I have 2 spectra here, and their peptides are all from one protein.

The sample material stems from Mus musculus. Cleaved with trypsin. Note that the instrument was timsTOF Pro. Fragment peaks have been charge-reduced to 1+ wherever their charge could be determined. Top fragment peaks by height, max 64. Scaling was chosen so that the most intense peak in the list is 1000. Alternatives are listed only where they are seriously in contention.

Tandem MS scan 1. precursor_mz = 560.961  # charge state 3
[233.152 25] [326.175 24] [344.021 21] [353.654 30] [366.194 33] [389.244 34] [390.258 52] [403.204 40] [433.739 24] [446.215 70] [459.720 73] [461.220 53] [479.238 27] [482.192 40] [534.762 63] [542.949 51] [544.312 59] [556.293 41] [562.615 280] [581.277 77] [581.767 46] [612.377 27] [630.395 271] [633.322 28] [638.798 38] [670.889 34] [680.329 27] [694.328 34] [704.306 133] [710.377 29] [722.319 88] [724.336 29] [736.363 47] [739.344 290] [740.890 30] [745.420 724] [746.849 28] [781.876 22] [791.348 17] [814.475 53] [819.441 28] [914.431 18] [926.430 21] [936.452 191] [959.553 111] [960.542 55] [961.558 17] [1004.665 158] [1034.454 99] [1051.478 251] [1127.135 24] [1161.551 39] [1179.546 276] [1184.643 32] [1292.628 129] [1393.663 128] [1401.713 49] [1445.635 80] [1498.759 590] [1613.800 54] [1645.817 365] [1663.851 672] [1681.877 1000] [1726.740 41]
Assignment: QHVNDQK(+86.04)DQLTLR [90%]
Interpreted peaks: y3 +TLR at 389.24, y5 +QL at 630.40, y6 +D at 745.42, y7 +K(+86.04) at 959.55, y8^2+ +Q at 544.31, b4 at 479.24, b6 +DQ at 722.32, b7 +K(+86.04) at 936.45, b8 +D at 1051.48, b9 +Q at 1179.55, b10 +L at 1292.63, b11 +T at 1393.66, y5-H2O at 612.38, y9-H2O at 1184.64, b4-H2O at 461.22, b6-H2O at 704.31, b7-H2O^2+ at 459.72, b8-NH3 at 1034.45, b9-H2O at 1161.55, b9-H2O^2+ at 581.28, b9-NH3^2+ at 581.77, a6 at 694.33

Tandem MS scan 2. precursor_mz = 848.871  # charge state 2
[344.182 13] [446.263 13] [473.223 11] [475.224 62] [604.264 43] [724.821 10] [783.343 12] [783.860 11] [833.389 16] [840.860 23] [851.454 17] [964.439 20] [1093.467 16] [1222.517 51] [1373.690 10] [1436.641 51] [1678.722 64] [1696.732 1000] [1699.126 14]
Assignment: MEK(+86.04)EEMEEELGEK [90%]
Interpreted peaks: y4 at 446.26, y7 +EEE at 833.39, y8 +M at 964.44, y9 +E at 1093.47, y10 +E at 1222.52, y11 +K(+86.04) at 1436.64, y12^2+ +E at 783.34, b3 +MEK(+86.04) at 475.22, b4 +E at 604.26, parent at 1696.73

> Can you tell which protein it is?
Cingulin (Cgn, P59242).

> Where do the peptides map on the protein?
MEKEEMEEELGEK (582-594), QHVNDQKDQLTLR (1082-1094).

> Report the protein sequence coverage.
A total of 26 of 1191 residues (2%).